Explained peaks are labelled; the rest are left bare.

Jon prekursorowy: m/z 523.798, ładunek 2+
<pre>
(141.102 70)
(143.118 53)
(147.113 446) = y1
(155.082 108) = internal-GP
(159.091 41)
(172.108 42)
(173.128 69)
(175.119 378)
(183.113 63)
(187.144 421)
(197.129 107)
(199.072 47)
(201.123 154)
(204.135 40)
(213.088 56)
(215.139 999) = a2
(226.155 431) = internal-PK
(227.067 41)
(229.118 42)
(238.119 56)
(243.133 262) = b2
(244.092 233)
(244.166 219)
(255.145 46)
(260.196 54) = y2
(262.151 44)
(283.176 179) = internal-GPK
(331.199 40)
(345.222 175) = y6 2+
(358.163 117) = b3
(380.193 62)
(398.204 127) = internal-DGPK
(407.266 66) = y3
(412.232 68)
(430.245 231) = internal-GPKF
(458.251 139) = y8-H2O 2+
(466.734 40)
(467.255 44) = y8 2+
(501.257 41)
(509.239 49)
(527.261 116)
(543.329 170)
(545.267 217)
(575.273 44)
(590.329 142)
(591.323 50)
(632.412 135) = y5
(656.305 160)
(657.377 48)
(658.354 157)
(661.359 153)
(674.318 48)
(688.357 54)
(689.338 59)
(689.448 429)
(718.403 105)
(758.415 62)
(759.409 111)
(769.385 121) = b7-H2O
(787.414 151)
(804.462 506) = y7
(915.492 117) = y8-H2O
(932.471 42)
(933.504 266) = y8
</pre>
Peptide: LEDGPKFLK (confidence 99%)
Formula: C49H79N11O14
Calculated mass: 1045.5808 Da
Backbone bonds with an ion: 7 of 8
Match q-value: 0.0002
Precursor neutral mass: 1045.581 Da
Residues the ladder does not order: P5-K6

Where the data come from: The sample derives from Equus caballus. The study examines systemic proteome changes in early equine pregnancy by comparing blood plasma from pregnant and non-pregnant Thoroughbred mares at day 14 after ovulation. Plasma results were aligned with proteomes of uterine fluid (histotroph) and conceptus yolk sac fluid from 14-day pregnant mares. The digesting enzyme was trypsin. Which fragmentation method? HCD.